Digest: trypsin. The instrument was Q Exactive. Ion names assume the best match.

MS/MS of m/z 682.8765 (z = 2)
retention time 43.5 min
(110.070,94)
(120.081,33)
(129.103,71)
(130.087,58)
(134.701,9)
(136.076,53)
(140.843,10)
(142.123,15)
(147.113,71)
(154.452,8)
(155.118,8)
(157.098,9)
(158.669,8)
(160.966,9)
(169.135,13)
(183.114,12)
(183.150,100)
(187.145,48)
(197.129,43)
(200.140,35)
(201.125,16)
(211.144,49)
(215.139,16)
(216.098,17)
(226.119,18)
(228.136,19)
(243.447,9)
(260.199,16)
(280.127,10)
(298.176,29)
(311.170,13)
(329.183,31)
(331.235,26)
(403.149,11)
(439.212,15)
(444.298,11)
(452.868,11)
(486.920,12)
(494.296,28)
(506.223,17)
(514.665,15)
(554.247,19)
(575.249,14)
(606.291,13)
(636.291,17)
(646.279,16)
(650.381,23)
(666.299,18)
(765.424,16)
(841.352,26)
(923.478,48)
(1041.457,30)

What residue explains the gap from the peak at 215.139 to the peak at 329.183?
The spacing of 114.044 matches asparagine (N), whose residue mass is 114.043.

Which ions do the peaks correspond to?
129.103 y1-H2O; 130.087 y1-NH3; 136.076 imm Y; 147.113 y1; 187.145 a2; 197.129 b2-H2O; 215.139 b2; 260.199 y2; 311.170 b3-H2O; 329.183 b3; 331.235 y3; 494.296 y4; 650.381 y6; 765.424 y7; 923.478 y9

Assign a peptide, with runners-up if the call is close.
- LTNLSADGVYAIK: 0.99

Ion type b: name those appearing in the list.
b2 and b3.

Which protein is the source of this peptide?
Adenylate/guanylate cyclase catalytic (TPE_0982, S5ZZ44, Treponema pedis), residues 97 to 109.

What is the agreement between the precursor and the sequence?
Theoretical m/z 682.8746; mass error +2.7 ppm.

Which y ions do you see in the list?
y1, y2, y3, y4, y6, y7 and y9.